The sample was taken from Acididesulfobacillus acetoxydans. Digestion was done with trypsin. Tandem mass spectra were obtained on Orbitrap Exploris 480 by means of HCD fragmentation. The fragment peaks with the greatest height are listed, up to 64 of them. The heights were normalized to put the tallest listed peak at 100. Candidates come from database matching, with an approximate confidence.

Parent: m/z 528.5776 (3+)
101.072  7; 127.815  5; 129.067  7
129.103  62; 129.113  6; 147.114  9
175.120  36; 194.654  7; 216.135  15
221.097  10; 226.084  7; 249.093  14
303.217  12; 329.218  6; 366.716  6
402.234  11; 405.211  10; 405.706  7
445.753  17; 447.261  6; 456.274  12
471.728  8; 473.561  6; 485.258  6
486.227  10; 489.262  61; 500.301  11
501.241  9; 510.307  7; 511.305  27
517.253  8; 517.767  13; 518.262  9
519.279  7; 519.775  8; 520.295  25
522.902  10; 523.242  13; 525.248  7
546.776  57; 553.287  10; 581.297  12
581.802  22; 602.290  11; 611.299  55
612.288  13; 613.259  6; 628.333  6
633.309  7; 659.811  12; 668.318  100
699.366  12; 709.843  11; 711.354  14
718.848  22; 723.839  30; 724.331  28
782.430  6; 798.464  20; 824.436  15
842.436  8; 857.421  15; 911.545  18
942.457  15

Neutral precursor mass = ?
Computed: 1582.711 Da. Method: (m/z − 1.00728) × 3.

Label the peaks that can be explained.
y1 +R 175.120, y7++ 366.716, y8++ +A 402.234, y9++ +S 445.753, y10++ +S 489.262, y11++ +D 546.776, y12++ +E 611.299, y13++ +N 668.318, y14++ +T 718.848, b2 +M[Oxidation]T 249.093, y12-H2O++ 602.290, y13-NH3++ 659.811, y14-H2O++ 709.843, a2 221.097, prec-NH3+++ 522.902, imm R 129.113, prec-NH3+++ isotope 523.242

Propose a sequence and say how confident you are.
  M[Oxidation]TNEDSSAAATASRR: confident

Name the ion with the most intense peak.
It is y13++ at m/z 668.318: the last 13 residues (NEDSSAAATASRR), charge 2+.

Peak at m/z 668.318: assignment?
m/z 668.318 is due to y13++, that is, the last 13 residues (NEDSSAAATASRR), charge 2+.

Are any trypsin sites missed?
missed=1; after R14.